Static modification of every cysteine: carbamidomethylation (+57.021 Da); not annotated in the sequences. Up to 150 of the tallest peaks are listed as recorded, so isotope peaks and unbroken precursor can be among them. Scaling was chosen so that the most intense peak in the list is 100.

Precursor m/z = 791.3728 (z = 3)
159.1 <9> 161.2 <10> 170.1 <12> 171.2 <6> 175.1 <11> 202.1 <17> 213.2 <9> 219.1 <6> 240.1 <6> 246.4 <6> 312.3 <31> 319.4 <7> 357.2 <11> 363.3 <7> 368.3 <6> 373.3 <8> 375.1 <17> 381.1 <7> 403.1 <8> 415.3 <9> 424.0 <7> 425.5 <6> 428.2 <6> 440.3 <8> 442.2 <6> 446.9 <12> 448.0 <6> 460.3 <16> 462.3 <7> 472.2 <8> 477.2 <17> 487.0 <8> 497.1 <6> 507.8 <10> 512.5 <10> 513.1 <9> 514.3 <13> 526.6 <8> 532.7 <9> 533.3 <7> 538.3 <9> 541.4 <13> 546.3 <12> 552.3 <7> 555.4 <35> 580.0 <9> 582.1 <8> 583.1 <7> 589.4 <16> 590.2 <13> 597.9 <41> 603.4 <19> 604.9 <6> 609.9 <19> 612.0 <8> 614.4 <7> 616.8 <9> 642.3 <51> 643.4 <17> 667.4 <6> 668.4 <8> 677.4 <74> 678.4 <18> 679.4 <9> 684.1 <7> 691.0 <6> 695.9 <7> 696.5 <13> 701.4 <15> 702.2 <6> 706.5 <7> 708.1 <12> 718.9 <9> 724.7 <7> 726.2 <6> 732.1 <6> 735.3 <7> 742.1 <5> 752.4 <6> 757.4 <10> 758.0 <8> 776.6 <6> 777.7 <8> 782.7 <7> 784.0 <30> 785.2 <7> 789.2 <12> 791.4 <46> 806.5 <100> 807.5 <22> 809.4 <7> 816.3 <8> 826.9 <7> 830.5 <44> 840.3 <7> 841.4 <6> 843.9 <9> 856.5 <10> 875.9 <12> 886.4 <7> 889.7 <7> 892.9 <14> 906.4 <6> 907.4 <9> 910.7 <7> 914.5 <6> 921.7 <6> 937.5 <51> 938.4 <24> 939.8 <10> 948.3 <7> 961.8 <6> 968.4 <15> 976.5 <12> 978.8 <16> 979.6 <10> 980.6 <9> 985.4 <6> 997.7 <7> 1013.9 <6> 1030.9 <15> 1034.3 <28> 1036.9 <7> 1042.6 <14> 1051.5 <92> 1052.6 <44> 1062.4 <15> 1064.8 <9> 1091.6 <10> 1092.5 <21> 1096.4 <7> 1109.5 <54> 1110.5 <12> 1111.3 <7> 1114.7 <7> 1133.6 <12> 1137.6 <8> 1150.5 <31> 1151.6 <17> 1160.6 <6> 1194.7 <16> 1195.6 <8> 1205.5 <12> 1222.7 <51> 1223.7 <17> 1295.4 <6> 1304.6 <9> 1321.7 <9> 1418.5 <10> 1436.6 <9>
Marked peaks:
y1: 175.1
y3: 363.3
y4: 477.2
b10-H2O(2+): 546.3
b10(2+): 555.4
y6: 677.4
y6 M+1: 678.4
b14(2+): 784.0
y7: 806.5
y7 M+1: 807.5
b7: 809.4
y15-H2O(2+): 830.5
y8 or b8: 937.5
y9: 1051.5
y9 M+1: 1052.6
b10: 1109.5
b10 M+1: 1110.5
y10-NH3: 1133.6
y10: 1150.5
y10 M+1: 1151.6
b11: 1222.7
b11 M+1: 1223.7
b12: 1321.7
Top hit: LSELHDNQDGLVNMESLNSTR
Match confidence: 99%
PTMs: none
Chemical formula: C96H158N30O38S
Precursor error: -4.6 ppm
Backbone bonds with an ion: 9 of 20
Protein: Protein FAM13A (FAM13A, O94988)
Organism: Homo sapiens

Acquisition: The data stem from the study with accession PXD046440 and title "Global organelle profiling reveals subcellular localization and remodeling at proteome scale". The study's record names Homo sapiens and Human coronavirus OC43. Peptides were generated by digestion with trypsin. Acquisition: HCD on Orbitrap Fusion Lumos. Fragment m/z values are accurate only to about 0.5.